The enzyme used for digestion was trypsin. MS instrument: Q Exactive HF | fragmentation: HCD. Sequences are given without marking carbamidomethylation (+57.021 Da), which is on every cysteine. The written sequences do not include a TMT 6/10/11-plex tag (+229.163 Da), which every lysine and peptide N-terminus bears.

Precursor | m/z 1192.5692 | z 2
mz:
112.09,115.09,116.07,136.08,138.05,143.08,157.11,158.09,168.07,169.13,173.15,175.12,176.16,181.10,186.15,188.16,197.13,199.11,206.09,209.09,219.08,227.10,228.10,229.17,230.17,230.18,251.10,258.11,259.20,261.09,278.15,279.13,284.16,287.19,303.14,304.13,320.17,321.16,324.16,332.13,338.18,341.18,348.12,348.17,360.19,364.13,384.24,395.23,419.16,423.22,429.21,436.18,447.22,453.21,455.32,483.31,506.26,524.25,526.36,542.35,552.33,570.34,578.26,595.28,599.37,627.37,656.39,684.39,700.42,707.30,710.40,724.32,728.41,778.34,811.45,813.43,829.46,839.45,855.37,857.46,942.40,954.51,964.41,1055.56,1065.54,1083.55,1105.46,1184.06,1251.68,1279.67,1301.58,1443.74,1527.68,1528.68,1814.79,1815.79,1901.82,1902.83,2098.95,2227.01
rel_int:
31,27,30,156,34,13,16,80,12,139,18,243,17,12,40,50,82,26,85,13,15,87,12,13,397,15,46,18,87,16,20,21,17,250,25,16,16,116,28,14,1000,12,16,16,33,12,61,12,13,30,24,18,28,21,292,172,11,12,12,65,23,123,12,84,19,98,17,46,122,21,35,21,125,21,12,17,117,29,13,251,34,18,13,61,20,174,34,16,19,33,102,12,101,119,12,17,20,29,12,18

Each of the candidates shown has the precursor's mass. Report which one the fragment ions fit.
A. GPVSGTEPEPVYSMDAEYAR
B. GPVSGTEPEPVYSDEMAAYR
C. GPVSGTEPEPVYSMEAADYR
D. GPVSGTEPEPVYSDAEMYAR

Option C. Counting the matched b and y ions gives 19 for A, 19 for B, 23 for C and 18 for D.

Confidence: 99%
Marked peaks: y1 175.12, y2 338.18, y3 453.21, y4 524.25, y5 595.28, y6 724.32, y7 855.37, y8 942.40, y9 1105.46, y11 1301.58, y13 1527.68, y16 1814.79, y17 1901.82, b1 287.19, b2 384.24, b3 483.31, b4 570.34, b5 627.37, b6 728.41, b7 857.46, b8 954.51, b9 1083.55, b11 1279.67, y1-H2O 157.11, y1-NH3 158.09, y2-H2O 320.17, y2-NH3 321.16, y3-NH3 436.18, y5-NH3 578.26, y6-NH3 707.30, b4-H2O 552.33, b6-H2O 710.40, b7-H2O 839.45, b9-H2O 1065.54, a1 259.20, a3 455.32, a4 542.35, a5 599.37, a6 700.42, a7 829.46, a9 1055.56, a11 1251.68, precursor-NH3++ 1184.06, int AA-CO 115.09, int AA 143.08, int PV-CO 169.13, int PV 197.13, int EP-CO 199.11, int EP-H2O 209.09, int SM 219.08, int EP 227.10, int YS 251.10, int AAD 258.11, int ME 261.09, int PVS 284.16, int PEP 324.16, int MEA 332.13, int PVSG 341.18, int SME 348.12, int PVY 360.19, int SMEA 419.16, int PEPV 423.22, int PVYS 447.22, imm. R-NH3 112.09, imm. Y 136.08, tag ion 230.17, y13 isotope 1528.68, y16 isotope 1815.79, y17 isotope 1902.83